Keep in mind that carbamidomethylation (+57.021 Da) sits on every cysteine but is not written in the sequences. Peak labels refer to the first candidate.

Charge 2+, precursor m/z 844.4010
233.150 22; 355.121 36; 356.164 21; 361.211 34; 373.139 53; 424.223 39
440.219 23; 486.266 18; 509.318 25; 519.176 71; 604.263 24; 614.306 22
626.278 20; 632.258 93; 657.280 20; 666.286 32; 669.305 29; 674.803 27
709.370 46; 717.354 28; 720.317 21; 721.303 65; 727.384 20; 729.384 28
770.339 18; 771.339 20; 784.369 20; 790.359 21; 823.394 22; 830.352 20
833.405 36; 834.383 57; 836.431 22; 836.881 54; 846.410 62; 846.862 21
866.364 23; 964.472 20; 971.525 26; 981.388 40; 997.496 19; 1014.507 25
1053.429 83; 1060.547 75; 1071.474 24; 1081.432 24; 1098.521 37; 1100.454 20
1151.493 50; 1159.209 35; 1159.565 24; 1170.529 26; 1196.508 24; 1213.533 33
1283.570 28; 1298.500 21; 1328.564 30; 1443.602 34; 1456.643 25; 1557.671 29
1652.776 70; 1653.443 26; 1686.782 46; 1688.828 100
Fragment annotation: 866.364 (y7); 981.388 (y8 +D); 1151.493 (y10 +VA); 424.223 (b3 +IFY); 632.258 (y5-H2O); 1557.671 (y13-NH3)
Rank 1: IFYLVADSEEEMNK
Certainty: probable, 90%
Other possibilities: none
Mods: none
Elemental formula: C75H114N16O26S
Monoisotopic mass: 1686.7811 Da
Cleavages seen: 4 of 13
Protein: GRB2-associated-binding protein 1 (GAB1, Q13480)
Order taken from the database: I1-Y3, V5-A6, S8-K14

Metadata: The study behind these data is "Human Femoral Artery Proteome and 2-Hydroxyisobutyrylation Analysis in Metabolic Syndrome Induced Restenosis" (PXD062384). The origin of the sample is Homo sapiens. The protein sample was treated with trypsin for digestion. The mass spectrometer was timsTOF Pro. Note that fragments of known charge are reported as if singly charged.